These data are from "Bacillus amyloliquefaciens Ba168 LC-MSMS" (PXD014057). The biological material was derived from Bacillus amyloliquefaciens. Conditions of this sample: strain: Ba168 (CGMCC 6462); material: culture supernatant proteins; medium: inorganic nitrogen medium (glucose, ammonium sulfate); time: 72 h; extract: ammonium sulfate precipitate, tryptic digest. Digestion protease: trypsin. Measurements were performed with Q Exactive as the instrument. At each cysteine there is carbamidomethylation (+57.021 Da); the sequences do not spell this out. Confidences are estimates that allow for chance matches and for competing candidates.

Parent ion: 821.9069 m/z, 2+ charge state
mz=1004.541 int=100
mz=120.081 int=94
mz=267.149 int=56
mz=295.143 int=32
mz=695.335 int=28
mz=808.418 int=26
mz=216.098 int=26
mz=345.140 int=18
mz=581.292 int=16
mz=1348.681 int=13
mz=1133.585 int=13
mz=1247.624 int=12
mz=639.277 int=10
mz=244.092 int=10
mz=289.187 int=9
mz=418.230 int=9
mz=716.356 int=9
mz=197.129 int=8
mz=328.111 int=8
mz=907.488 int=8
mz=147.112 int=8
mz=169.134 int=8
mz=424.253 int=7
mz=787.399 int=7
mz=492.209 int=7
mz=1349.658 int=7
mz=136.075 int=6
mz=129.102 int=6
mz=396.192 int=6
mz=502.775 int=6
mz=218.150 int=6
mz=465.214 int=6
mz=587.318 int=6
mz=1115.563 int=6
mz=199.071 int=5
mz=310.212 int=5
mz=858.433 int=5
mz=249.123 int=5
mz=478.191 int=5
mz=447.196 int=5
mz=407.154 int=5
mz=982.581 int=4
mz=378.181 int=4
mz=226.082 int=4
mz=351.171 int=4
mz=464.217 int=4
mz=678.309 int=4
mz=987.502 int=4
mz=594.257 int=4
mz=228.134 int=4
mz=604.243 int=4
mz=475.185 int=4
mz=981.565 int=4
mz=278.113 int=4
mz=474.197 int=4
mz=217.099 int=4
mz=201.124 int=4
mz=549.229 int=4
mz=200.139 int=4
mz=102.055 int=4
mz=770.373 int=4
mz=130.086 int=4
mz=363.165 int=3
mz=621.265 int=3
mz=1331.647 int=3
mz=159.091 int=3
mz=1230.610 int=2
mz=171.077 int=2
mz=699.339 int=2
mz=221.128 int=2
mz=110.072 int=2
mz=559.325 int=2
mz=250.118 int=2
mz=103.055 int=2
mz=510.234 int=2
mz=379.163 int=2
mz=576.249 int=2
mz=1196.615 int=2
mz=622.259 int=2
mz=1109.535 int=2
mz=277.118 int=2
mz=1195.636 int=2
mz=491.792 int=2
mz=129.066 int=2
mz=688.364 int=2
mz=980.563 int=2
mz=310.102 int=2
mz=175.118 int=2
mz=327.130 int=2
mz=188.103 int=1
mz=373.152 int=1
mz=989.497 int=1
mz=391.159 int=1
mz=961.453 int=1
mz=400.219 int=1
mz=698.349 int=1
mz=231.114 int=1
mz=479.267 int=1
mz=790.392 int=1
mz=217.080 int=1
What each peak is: 147.112 = y1 +K, 218.150 = y2 +A, 289.187 = y3 +A, 418.230 = y4 +E, 581.292 = y5 +Y, 695.335 = y6 +N, 808.418 = y7 +I, 907.488 = y8 +V, 1004.541 = y9 +P, 502.775 = y9^2+, 1133.585 = y10 +E, 1247.624 = y11 +N, 1348.681 = y12 +T, 295.143 = b2 +FF, 396.192 = b3 +T, 510.234 = b4 +N, 639.277 = b5 +E, 129.102 = y1-H2O, 130.086 = y1-NH3, 200.139 = y2-H2O, 201.124 = y2-NH3, 400.219 = y4-H2O, 678.309 = y6-NH3, 1115.563 = y10-H2O, 1230.610 = y11-NH3, 1331.647 = y12-NH3, 378.181 = b3-H2O, 621.265 = b5-H2O, 267.149 = a2, 169.134 = internal PV-CO, 188.103 = internal TN-CO, 197.129 = internal PV, 216.098 = internal TN, 221.128 = internal FT-CO, 226.082 = internal NE-H2O, 228.134 = internal IN, 231.114 = internal FT-H2O, 244.092 = internal NE, 249.123 = internal FT, 250.118 = internal NY-CO, 278.113 = internal NY, 310.212 = internal PVI, 327.130 = internal TNE-H2O, 345.140 = internal TNE, 363.165 = internal FTN, 407.154 = internal NYE, 424.253 = internal PVIN, 478.191 = internal NYEA, 492.209 = internal FTNE, 587.318 = internal PVINY, 102.055 = E immonium, 120.081 = F immonium, 136.075 = Y immonium, 217.099 = internal TN isotope
Best match: FFTNEPVINYEAAK
ID confidence: confident, 99%
Other contenders: nothing close
Elemental formula: C77H111N17O23
Precursor mass error: -2.8 ppm
Backbone bonds with an ion: 12 of 13
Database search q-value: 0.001
Source protein: Glutamate-1-semialdehyde 2,1-aminomutase (hemL, A0AAP3YBV1)
Protein positions: 360-373
Observed mass: 1641.799 Da